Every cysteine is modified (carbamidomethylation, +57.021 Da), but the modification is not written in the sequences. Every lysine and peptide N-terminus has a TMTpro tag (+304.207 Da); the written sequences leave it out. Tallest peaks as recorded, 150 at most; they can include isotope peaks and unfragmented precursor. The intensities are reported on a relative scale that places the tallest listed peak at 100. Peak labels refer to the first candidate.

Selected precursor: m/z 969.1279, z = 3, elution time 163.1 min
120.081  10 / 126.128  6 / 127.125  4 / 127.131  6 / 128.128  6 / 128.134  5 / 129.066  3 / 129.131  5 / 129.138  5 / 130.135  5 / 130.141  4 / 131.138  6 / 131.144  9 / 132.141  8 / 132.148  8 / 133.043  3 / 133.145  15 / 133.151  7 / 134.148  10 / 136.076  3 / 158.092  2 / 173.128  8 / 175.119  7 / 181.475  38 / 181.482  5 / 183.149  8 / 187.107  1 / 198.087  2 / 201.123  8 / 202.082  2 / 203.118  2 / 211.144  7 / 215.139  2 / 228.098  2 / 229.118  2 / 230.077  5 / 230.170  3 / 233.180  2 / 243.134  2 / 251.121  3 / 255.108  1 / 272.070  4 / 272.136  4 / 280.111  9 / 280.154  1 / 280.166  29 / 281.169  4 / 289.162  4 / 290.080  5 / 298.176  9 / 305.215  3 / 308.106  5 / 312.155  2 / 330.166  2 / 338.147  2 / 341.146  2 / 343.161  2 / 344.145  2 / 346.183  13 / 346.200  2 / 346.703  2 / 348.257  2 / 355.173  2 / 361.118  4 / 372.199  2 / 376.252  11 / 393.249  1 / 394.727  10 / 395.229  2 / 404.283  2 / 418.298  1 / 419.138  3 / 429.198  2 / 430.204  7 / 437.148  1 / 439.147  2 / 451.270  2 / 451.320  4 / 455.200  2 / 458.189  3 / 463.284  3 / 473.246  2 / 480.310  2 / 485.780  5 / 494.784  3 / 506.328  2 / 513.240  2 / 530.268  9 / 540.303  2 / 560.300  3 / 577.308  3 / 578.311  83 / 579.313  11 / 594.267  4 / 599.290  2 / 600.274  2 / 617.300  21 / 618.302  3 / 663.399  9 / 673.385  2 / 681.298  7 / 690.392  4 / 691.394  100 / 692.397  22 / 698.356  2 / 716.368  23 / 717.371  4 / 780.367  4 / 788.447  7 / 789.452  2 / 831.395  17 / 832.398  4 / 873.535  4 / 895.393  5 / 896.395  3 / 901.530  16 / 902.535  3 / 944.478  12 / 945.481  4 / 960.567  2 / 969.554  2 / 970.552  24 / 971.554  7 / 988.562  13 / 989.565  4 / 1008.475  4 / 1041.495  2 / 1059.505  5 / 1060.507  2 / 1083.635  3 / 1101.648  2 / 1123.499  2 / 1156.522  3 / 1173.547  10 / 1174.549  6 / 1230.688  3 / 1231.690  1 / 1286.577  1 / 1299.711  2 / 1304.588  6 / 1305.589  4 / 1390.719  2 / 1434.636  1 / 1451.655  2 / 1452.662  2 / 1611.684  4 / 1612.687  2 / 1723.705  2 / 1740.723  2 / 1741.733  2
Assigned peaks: 120.081 (immonium F); 126.128 (tag reporter); 127.125 (tag reporter); 127.131 (tag reporter); 128.128 (tag reporter); 128.134 (tag reporter); 129.131 (tag reporter); 129.138 (tag reporter); 130.135 (tag reporter); 130.141 (tag reporter); 131.138 (tag reporter); 131.144 (tag reporter); 132.141 (tag reporter); 132.148 (tag reporter); 133.043 (immonium C(cam)); 133.145 (tag reporter); 133.151 (tag reporter); 134.148 (tag reporter); 158.092 (y1-NH3); 173.128 (internal-LS-CO); 175.119 (y1); 183.149 (internal-LP-CO); 187.107 (internal-VS); 201.123 (internal-LS); 202.082 (internal-ND-CO); 211.144 (internal-LP); 215.139 (internal-IE-CO); 229.118 (internal-DL); 230.077 (internal-ND); 243.134 (internal-IE); 272.070 (internal-EC-H2O); 272.136 (y2-NH3); 280.111 (internal-CF-CO); 280.166 (internal-PLS-H2O); 281.169 (internal-PLS-H2O 13C); 289.162 (y2); 290.080 (internal-EC); 298.176 (internal-PLS); 305.215 (intact tag); 308.106 (internal-CF); 312.155 (internal-SIE-H2O); 330.166 (internal-SIE); 343.161 (internal-NDI); 344.145 (internal-DID); 348.257 (a1); 361.118 (internal-MND); 372.199 (y3-CH4SO); 376.252 (b1); 419.138 (internal-ECF-H2O); 437.148 (internal-ECF); 439.147 (internal-CFM); 458.189 (internal-NDID); 463.284 (b2); 473.246 (y4-CH4SO); 530.268 (y5-CH4SO); 540.303 (internal-PLSIE); 560.300 (b3-H2O); 578.311 (b3); 579.313 (b3 13C); 594.267 (y5); 617.300 (y6-CH4SO); 618.302 (y6-CH4SO 13C); 663.399 (a4); 673.385 (b4-H2O); 681.298 (y6); 691.394 (b4); 692.397 (b4 13C); 716.368 (y7-CH4SO); 717.371 (y7-CH4SO 13C); 780.367 (y7); 788.447 (b5); 789.452 (b5 13C); 831.395 (y8-CH4SO); 832.398 (y8-CH4SO 13C); 873.535 (a6); 895.393 (y8); 896.395 (y8 13C); 901.530 (b6); 902.535 (b6 13C); 944.478 (y9-CH4SO); 945.481 (y9-CH4SO 13C); 960.567 (a7); 988.562 (b7); 989.565 (b7 13C); 1008.475 (y9); 1059.505 (y10-CH4SO); 1060.507 (y10-CH4SO 13C); 1083.635 (b8-H2O); 1101.648 (b8); 1123.499 (y10); 1173.547 (y11-CH4SO); 1174.549 (y11-CH4SO 13C); 1230.688 (b9); 1231.690 (b9 13C); 1304.588 (y12-CH4SO); 1305.589 (y12-CH4SO 13C); 1390.719 (b10); 1451.655 (y13-CH4SO); 1452.662 (y13-CH4SO 13C); 1611.684 (y14-CH4SO); 1612.687 (y14-CH4SO 13C); 1740.723 (y15-CH4SO); 1741.733 (y15-CH4SO 13C)
Peptide call: ASDLPLSIECFMNDIDVSGTM(+15.99)NR
Confidence: confident, 99%
Molecular formula: C115[13C]7H198N30[15N]2O43S3; Theoretical neutral mass: 2904.3628 Da; Precursor mass error: -0.3 ppm; Explained intensity: 80%; Cleavages seen: 18 of 22; Protein: Heat shock 70 kDa protein 4 (Hspa4, Q61316); Protein's organism: Mus musculus; Neutral mass: 2904.362 Da

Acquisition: Species listed for the study: Homo sapiens and Mus musculus. Conditions of this sample: run type: fraction series; material: hippocampus; tmt channels: wild type and Crbn knockout mice (4 each); fraction: 14. Proteins were subjected to digestion with trypsin. These are HCD spectra acquired on Orbitrap Eclipse.